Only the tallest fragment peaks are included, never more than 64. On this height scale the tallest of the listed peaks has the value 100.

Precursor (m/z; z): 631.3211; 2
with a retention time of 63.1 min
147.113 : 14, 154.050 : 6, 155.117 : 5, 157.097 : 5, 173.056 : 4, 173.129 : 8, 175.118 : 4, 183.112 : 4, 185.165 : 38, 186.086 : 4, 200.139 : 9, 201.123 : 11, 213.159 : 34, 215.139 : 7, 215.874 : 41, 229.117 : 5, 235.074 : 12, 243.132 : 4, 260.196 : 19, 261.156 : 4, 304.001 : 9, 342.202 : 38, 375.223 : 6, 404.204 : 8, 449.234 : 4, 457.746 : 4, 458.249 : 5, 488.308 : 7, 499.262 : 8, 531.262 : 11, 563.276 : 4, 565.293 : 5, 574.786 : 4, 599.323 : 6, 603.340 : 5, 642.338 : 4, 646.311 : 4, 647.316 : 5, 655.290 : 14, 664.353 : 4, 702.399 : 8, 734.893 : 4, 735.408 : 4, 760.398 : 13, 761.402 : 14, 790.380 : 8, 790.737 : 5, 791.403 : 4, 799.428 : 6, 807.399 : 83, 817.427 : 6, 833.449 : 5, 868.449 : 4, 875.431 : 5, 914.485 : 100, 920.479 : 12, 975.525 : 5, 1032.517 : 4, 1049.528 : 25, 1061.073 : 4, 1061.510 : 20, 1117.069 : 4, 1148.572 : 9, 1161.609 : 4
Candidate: ISM(ox)PDVDLDLK
How sure: 0.99
Molecular formula: C54H92N12O20S; Theoretical neutral mass: 1260.6272 Da; Backbone bonds with an ion: 10 of 10; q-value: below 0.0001; Taxon: Bos taurus; Observed mass: 1260.628 Da
Labelled peaks: y(1) 147.113, a(2) 173.129, b(2)-H2O 183.112, b(2) 201.123, y(2) 260.196, y(3) 375.223, y(8)-NH3²⁺ 449.234, y(8)²⁺ 457.746, y(8)²⁺ iso1 458.249, y(4) 488.308, y(9)-CH4SO²⁺ 499.262, y(9)²⁺ 531.262, y(10)²⁺ 574.786, p-CH4SO²⁺ 599.323, y(5) 603.340, int. PDVDLD 655.290, y(6) 702.399, y(7)-H2O 799.428, y(7) 817.427, y(8) 914.485, y(9) 1061.510
Looks chimeric with: IVEIPFNSTNK (2+), giving b(2) 213.159, y(2) 261.156, b(3) 342.202, y(5) 563.276, y(7) 807.399, y(8) 920.479, y(9) 1049.528

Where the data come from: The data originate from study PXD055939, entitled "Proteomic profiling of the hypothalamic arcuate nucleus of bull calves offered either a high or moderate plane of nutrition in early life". The specimen is from Bos taurus. The study asks how a high versus moderate plane of nutrition from 2 to 12 weeks of age affects the proteome of the hypothalamic arcuate nucleus in dairy bull calves, in the context of earlier reproductive development. Arcuate nucleus tissue was collected at 12 weeks of age from calves in both diet groups and analysed by label-free proteomics, alongside miRNA and mRNA sequencing. Experimental condition: material: hypothalamic arcuate nucleus. Peptides were generated by digestion with trypsin. Mass spectrometer: Q Exactive HF. Fragmentation method: HCD.